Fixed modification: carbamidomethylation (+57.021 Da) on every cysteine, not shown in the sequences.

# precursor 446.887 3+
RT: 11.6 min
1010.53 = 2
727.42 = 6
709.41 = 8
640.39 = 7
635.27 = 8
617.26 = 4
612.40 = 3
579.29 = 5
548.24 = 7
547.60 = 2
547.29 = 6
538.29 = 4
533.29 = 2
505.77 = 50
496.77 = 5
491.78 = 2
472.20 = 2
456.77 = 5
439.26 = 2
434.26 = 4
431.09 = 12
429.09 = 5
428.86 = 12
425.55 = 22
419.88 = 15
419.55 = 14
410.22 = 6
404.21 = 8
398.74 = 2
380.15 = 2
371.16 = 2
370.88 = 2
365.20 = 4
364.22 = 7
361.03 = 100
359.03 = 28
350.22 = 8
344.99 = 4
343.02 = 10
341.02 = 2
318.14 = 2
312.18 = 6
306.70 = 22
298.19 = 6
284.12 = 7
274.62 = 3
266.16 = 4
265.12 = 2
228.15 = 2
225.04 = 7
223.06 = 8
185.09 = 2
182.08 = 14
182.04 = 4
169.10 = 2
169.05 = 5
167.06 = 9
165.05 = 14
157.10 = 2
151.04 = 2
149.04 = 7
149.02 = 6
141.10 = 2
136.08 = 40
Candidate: ARKQGVSPADM[Oxidation]Y, probability 0.90
PTMs: oxidation on M11
Chemical formula: C56H91N17O19S
Backbone bonds with an ion: 5 of 11
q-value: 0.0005
Source protein: ADAMTS-like protein 2 (Adamtsl2, Q7TSK7)
Protein positions: 561-572
Observed mass: 1337.639 Da
Residues the ladder does not order: A1-R2, K3-V6, P8-D10
Explained peaks:
immonium Y: 136.08
y1: 182.08
b2: 228.15
y2-CH4SO: 265.12
PAD internal: 284.12
b6-NH3++: 312.18
b7++: 364.22
SPAD internal: 371.16
y3-CH4SO: 380.15
parent-CH4SO+++: 425.55
b9-H2O++: 439.26
b10-H2O++: 496.77
b10++: 505.77
y5-CH4SO: 548.24
b11++: 579.29
a6: 612.40
y6-CH4SO: 635.27
b6: 640.39
b7-H2O: 709.41
b7: 727.42
b10: 1010.53

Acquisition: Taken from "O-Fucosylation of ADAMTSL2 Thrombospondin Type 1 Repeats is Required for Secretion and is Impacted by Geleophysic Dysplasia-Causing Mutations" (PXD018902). The sample analysed here came from Mus musculus. Proteolysis was carried out with chymotrypsin. Spectra were acquired by HCD fragmentation; the instrument was Q Exactive.